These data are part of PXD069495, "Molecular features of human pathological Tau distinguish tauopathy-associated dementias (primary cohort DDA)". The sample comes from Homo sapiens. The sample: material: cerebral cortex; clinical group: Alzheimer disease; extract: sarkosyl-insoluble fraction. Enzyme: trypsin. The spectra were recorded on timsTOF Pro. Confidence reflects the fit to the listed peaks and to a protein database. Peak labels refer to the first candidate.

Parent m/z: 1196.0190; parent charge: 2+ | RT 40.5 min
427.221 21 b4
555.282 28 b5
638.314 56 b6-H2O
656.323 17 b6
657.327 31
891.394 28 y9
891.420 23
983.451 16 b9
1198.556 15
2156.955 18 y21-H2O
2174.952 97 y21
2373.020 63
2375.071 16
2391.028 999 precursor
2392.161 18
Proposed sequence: ESPLQTPTEDGSEEPGSETSDAK [90%]
Mods: none; Elemental formula: C96H151N25O46; Bonds covered: 6 of 22; Organism: Homo sapiens; Residues whose order the peaks leave open: E1-S2, P3-L4, P7-E9, D10-E14, P15-K23